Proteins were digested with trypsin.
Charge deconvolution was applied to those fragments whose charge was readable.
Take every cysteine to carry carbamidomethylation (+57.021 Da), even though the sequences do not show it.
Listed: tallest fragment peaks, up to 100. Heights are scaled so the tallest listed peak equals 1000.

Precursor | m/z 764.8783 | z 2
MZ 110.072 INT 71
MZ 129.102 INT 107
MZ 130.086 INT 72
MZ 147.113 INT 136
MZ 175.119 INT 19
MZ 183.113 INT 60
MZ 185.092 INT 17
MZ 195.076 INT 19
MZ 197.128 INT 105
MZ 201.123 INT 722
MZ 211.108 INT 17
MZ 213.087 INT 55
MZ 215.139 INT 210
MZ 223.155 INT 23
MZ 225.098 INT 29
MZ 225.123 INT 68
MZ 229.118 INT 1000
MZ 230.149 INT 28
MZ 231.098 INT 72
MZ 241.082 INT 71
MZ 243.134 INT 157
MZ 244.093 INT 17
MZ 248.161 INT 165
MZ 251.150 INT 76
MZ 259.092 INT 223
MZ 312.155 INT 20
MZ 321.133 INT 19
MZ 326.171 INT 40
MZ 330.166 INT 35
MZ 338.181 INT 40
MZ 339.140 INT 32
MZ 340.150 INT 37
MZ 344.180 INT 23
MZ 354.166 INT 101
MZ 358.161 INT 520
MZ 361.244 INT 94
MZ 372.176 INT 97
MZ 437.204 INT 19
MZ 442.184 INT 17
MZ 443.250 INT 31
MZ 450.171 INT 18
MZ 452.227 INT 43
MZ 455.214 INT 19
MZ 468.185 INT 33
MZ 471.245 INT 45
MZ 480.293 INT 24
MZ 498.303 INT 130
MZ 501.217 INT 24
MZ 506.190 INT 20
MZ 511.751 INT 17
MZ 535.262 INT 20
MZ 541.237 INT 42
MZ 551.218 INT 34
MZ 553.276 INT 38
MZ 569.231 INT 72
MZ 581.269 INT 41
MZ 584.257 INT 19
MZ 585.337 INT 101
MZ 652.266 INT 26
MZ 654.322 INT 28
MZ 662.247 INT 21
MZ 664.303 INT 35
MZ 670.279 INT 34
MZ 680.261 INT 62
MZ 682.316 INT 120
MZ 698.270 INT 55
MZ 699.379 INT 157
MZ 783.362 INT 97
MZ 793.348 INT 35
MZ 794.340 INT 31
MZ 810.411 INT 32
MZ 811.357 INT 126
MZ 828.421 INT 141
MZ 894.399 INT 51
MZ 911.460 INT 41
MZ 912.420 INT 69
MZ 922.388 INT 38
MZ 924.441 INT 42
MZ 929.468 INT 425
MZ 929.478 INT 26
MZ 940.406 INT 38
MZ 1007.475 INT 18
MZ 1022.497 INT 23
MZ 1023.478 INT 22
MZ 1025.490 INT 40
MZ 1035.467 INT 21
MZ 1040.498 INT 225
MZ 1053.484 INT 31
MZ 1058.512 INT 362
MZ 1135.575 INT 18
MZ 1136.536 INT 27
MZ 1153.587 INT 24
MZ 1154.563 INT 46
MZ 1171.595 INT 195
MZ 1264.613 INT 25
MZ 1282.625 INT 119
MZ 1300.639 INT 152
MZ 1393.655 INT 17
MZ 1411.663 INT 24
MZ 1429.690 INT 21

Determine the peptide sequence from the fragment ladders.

Precursor at m/z 764.8783 and 2+, hence neutral mass 1527.742 Da.

For the y series, read from the C-terminus and start from water plus a proton (19.018):
y1 147.113: +128.095 = K
y2 248.161: +101.048 = T
y3 361.244: +113.083 = L/I
y4 498.303: +137.059 = H
y5 585.337: +87.034 = S
y6 699.379: +114.042 = N
y7 828.421: +129.042 = E
y8 929.468: +101.047 = T
y9 1058.512: +129.044 = E
y10 1171.595: +113.083 = L/I
y11 1300.639: +129.044 = E
y12 1429.690: +129.051 = E
Mass difference, last y ion to MH+: 99.06 = V

From a start of one proton (1.007), the b ions read from the N-terminal end:
b2 229.118: +228.111 = maybe D + L/I, or E + V, or M + P; order not shown
b3 358.161: +129.043 = E
b4 471.245: +113.084 = L/I

The peptide VEELETENSHLTK is the match, with a theoretical mass of 1527.742 Da. The steps do not tell L from I, so the letters chosen there are not shown by the ladders.

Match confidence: 0.99
Fragment matches: [(110.072, "Imm-H"), (129.102, "y1-H2O"), (130.086, "y1-NH3"), (147.113, "y1"), (197.128, "internal LT-H2O"), (201.123, "a2"), (211.108, "b2-H2O"), (213.087, "internal ET-H2O"), (215.139, "internal LT"), (223.155, "internal HL-CO"), (225.098, "internal SH"), (225.123, "internal EL-H2O"), (229.118, "b2"), (230.149, "y2-H2O"), (231.098, "internal ET"), (241.082, "internal EE-H2O"), (243.134, "internal EL"), (244.093, "internal EN"), (248.161, "y2"), (251.150, "internal HL"), (259.092, "internal EE"), (321.133, "internal NSH-H2O"), (326.171, "internal LET-H2O"), (330.166, "a3"), (338.181, "internal SHL"), (339.140, "internal NSH"), (340.150, "b3-H2O"), (344.180, "internal LET"), (354.166, "internal EEL-H2O"), (358.161, "b3"), (361.244, "y3"), (372.176, "internal EEL"), (443.250, "a4"), (452.227, "internal NSHL"), (468.185, "internal ENSH"), (471.245, "b4"), (480.293, "y4-H2O"), (498.303, "y4"), (501.217, "internal EELE"), (585.337, "y5"), (699.379, "y6"), (810.411, "y7-H2O"), (828.421, "y7"), (911.460, "y8-H2O"), (929.468, "y8"), (1040.498, "y9-H2O"), (1058.512, "y9"), (1153.587, "y10-H2O"), (1154.563, "y10-NH3"), (1171.595, "y10"), (1282.625, "y11-H2O"), (1300.639, "y11"), (1411.663, "y12-H2O"), (1429.690, "y12")]